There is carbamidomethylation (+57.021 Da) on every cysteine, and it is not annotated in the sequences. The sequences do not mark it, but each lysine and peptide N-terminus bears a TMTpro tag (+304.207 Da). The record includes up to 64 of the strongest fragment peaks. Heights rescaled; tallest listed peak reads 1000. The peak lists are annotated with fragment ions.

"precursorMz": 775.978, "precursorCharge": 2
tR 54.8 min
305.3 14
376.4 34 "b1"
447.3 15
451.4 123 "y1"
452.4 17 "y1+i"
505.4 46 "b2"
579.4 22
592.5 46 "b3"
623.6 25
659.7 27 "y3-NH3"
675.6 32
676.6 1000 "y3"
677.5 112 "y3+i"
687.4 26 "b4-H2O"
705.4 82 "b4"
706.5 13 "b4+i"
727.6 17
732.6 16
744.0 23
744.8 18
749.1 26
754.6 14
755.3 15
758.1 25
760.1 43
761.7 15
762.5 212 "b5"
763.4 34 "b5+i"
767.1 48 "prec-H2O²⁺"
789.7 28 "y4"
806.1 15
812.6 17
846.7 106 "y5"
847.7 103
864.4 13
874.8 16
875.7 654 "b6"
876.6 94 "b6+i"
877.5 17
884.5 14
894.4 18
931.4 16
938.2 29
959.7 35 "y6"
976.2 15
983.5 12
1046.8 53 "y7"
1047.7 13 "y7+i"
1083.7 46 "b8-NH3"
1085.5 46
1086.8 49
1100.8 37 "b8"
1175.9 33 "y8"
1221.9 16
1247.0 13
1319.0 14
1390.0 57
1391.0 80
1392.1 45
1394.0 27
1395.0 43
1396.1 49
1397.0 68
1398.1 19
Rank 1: AESLGIPQK (confidence 99%)
PTMs: only the fixed ones
Formula: C57[13C]14H121N13[15N]4O20
Backbone bonds with an ion: 7 of 8
Protein match: Phosphatidylinositol 3,4,5-trisphosphate 5-phosphatase 1 (INPP5D, Q92835)
Protein positions: 305-313

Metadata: Sample species: Homo sapiens. Recorded for this sample: strain: Ramos; material: cells. The digest was prepared with trypsin. Fragmentation method: CID. MS2 resolution: low (0.5 m/z tolerance).